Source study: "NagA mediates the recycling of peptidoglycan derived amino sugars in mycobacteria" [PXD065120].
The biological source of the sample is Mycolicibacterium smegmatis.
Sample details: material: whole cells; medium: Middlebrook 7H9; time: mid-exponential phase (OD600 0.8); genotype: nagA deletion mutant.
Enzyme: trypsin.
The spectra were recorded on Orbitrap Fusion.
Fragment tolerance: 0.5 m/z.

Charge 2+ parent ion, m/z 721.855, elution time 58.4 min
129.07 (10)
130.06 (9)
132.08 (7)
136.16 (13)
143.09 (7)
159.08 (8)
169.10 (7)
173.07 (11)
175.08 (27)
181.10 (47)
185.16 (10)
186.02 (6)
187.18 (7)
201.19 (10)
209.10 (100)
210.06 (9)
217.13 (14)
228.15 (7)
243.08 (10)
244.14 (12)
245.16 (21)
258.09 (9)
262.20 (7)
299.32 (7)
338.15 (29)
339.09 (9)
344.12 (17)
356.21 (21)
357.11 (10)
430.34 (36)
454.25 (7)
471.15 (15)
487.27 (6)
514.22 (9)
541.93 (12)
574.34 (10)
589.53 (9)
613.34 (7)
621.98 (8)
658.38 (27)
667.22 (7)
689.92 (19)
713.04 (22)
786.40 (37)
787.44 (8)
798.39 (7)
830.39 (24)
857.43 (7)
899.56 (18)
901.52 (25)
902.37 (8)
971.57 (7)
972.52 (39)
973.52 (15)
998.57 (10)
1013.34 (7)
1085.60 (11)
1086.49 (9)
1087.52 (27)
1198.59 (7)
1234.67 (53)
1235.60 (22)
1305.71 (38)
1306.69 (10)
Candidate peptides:
1. HAFDAAGDLDALAR | secure, 99%
Molecular formula: C62H95N19O21
Monoisotopic mass: 1441.6950 Da
Matched intensity: 59%
Organism: Mycolicibacterium smegmatis
Residues whose order the peaks leave open: G7-D8, L9-D10, A11-A13
Fragment ions:
* 175.08 = y1
* 430.34 = y4
* 658.38 = y6
* 830.39 = y8
* 901.52 = y9
* 972.52 = y10
* 1087.52 = y11
* 1234.67 = y12
* 1305.71 = y13
* 209.10 = b2
* 356.21 = b3
* 471.15 = b4
* 613.34 = b6
* 1013.34 = b10
* 228.15 = y2-H2O
* 338.15 = b3-H2O
* 454.25 = b4-NH3
* 181.10 = a2
* 514.22 = a5
* 713.04 = precursor-H2O++
* 902.37 = y9 13C
* 973.52 = y10 13C
* 1235.60 = y12 13C
* 1306.69 = y13 13C